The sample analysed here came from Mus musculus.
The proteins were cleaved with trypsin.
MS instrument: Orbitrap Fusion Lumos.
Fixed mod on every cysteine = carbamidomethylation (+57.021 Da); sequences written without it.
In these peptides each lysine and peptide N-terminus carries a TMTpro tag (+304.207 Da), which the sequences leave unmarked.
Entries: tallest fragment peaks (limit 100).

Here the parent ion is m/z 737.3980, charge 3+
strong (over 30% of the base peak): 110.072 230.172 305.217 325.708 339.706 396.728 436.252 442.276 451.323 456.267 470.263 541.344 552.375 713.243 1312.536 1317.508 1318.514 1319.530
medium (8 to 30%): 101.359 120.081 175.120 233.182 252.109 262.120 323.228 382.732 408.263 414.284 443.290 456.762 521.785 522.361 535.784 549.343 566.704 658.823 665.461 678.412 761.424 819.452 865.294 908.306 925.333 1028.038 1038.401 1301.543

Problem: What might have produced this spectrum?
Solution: HVHNFMMDTQLTK (confidence 99%)

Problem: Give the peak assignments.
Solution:
* 110.072 = H immonium
* 120.081 = F immonium
* 252.109 = HN internal
* 262.120 = NF internal
* 305.217 = tag ion
* 339.706 = b(3)²⁺
* 396.728 = b(4)²⁺
* 414.284 = a(1)
* 442.276 = b(1)
* 451.323 = y(1)
* 470.263 = b(5)²⁺
* 535.784 = b(6)²⁺
* 541.344 = b(2)
* 552.375 = y(2)
* 658.823 = b(8)²⁺
* 665.461 = y(3)
* 678.412 = b(3)

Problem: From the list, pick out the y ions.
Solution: y1, y2 and y3.

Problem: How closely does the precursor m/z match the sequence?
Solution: With a calculated m/z of 737.3950, the error comes to +4.0 ppm.

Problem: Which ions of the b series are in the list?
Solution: b1, b2, b3, b4, b5, b6 and b8.